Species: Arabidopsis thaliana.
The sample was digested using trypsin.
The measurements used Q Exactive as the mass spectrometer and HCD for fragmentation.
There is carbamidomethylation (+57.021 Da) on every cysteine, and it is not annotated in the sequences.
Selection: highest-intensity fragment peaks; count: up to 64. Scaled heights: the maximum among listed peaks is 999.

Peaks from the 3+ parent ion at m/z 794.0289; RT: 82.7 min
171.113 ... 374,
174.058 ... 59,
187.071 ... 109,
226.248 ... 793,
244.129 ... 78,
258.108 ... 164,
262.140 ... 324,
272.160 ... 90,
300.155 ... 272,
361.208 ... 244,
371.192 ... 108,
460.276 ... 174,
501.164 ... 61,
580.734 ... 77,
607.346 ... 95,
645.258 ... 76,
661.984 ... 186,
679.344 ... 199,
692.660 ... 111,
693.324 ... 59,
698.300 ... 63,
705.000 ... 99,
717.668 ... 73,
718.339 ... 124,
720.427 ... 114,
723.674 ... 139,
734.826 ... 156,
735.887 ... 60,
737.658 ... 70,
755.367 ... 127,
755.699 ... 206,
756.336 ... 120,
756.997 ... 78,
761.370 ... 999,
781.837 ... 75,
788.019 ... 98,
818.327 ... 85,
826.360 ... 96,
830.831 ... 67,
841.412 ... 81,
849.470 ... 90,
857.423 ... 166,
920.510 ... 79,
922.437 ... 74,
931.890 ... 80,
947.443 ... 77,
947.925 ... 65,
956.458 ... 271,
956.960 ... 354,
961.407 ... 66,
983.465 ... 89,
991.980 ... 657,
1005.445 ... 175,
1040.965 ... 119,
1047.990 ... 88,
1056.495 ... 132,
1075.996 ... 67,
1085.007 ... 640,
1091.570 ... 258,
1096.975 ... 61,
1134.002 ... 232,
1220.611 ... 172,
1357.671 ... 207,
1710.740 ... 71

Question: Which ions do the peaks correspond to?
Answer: {"y2": 262.140, "y3": 361.208, "y4": 460.276, "y5": 607.346, "y6": 720.427, "y7": 849.470, "y8": 920.510, "y10": 1091.570, "y11": 1220.611, "y12": 1357.671, "y12++": 679.344, "y13++": 735.887, "y15++": 857.423, "y17++": 1005.445, "y18++": 1040.965, "y20++": 1134.002, "y20+++": 756.336, "b2": 171.113, "b3": 300.155, "b4": 371.192, "b10++": 580.734, "b11++": 645.258, "b15++": 830.831, "y2-H2O": 244.129, "y17-H3PO4++": 956.458, "y18-H3PO4++": 991.980, "y19-H3PO4++": 1056.495, "y19-NH3++": 1096.975, "y20-H3PO4++": 1085.007, "b7-H3PO4": 698.300, "b15-H3PO4++": 781.837, "a3": 272.160, "p-H3PO4+++": 761.370, "p-H2O+++": 788.019, "internal GE": 187.071, "internal GEA": 258.108, "y17-H3PO4++ M+1": 956.960}

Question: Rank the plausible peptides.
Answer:
* IGEAS[+79.9663]EENIHEGNAELFVVDK: 99%